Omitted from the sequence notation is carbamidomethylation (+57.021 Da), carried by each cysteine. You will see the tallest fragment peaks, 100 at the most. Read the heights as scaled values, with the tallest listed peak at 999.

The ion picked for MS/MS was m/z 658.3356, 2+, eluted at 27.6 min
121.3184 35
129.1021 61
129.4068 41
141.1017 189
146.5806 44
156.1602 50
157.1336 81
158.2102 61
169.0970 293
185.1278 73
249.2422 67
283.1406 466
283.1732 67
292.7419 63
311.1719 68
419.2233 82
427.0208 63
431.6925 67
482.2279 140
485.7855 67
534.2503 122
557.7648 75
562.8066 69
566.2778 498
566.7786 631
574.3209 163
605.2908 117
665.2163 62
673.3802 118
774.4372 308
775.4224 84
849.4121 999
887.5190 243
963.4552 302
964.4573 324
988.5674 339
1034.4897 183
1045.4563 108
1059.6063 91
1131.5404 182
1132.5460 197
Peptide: LAPANPFADANSK (confidence 99%)
PTMs: none
Monoisotopic mass: 1314.6568 Da
Precursor mass error: -0.1 ppm
Bonds covered: 7 of 12
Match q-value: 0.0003
Protein match: Periplasmic oligopeptide-binding protein (oppA, A0A0D8FXN5)
Precursor neutral mass: 1314.657 Da
Residues the ladder does not order: L1-A2, P6-F7, A10-K13
Interpreted peaks:
y8 849.41
y11++ iso1 566.78
y11++ 566.28
PAN internal 283.14
y9 iso1 964.46
y9 963.46
y11 iso1 1132.55
y10 1034.49
y11 1131.54
y9++ 482.23
y5 534.25
y6 605.29
y4 419.22
a2 157.13
y11-NH3++ 557.76
b2 185.13
y1-H2O 129.10

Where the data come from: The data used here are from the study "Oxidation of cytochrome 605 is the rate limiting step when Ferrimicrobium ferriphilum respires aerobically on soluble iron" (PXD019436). The sample was obtained from Ferrimicrobium acidiphilum DSM 19497. Sample conditions: strain: DSM 19497; material: cells. Proteins were subjected to digestion with trypsin. Data were collected with HCD fragmentation on Orbitrap Fusion.